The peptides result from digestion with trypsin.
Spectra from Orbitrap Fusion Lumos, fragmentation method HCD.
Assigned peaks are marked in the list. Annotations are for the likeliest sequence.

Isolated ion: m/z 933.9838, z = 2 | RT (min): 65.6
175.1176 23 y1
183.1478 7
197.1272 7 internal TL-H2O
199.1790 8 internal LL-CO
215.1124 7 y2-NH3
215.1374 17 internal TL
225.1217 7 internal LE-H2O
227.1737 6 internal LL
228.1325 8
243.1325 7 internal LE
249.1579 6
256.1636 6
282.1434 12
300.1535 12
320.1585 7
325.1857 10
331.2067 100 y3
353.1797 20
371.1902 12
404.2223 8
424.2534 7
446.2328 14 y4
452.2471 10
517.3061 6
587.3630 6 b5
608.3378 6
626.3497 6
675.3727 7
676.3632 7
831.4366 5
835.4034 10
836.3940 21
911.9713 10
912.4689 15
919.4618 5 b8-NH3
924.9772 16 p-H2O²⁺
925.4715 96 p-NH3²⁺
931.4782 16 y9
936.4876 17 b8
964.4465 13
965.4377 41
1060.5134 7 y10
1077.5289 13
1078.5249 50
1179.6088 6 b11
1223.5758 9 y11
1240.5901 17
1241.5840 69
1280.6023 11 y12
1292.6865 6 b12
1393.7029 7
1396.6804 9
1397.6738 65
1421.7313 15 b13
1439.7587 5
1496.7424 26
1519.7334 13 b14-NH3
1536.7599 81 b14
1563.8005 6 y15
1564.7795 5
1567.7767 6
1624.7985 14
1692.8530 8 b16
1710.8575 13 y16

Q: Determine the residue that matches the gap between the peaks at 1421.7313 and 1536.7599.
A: Gap 115.0286: aspartate (D), residue mass 115.0269.

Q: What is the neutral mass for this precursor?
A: Result 1865.953 Da; calc: (m/z − 1.00728) × 2.

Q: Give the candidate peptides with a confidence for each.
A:
* RFGLLGYEAATLEDVGR	0.99